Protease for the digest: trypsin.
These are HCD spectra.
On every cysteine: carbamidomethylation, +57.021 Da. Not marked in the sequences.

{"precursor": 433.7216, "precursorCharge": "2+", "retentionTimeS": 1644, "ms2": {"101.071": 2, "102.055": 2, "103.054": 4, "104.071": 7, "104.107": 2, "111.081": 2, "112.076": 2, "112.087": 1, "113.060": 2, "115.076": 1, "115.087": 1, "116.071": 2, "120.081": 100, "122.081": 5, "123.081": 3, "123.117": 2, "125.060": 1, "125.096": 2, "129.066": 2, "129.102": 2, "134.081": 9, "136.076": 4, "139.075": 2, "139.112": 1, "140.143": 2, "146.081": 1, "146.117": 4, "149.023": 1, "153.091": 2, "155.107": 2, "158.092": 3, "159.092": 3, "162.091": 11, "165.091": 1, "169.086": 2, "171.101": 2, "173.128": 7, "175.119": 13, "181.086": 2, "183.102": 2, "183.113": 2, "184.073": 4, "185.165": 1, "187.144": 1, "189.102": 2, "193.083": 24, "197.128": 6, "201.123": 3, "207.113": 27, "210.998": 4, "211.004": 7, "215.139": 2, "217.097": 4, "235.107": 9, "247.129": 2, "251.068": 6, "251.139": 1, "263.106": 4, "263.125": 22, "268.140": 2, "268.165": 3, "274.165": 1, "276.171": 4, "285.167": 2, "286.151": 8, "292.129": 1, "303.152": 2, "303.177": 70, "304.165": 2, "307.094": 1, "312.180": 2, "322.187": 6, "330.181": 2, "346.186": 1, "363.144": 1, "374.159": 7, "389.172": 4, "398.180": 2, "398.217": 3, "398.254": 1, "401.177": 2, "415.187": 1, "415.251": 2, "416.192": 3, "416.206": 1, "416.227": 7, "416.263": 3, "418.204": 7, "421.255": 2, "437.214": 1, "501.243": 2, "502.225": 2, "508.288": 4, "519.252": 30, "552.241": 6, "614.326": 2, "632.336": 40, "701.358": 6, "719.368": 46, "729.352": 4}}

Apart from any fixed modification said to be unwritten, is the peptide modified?
Negative.

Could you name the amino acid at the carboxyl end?
That is arginine (R).

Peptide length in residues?
Residue count: 7.

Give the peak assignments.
[(175.119, "y1"), (303.177, "y2"), (418.204, "y3"), (519.252, "y4"), (632.336, "y5"), (719.368, "y6"), (235.107, "b2"), (158.092, "y1-NH3"), (285.167, "y2-H2O"), (286.151, "y2-NH3"), (401.177, "y3-NH3"), (501.243, "y4-H2O"), (502.225, "y4-NH3"), (614.326, "y5-H2O"), (701.358, "y6-H2O"), (217.097, "b2-H2O"), (330.181, "b3-H2O"), (207.113, "a2"), (173.128, "int SL-CO"), (183.113, "int SL-H2O"), (187.144, "int LT-CO"), (197.128, "int LT-H2O"), (201.123, "int SL"), (215.139, "int LT"), (101.071, "imm. Q"), (112.087, "imm. R-NH3"), (120.081, "imm. F")]

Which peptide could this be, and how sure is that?
FSLTDQR [firm, 99%]

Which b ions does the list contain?
b2.

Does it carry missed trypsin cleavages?
None.

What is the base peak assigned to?
Peak m/z 120.081 -> imm. F: the immonium ion of phenylalanine.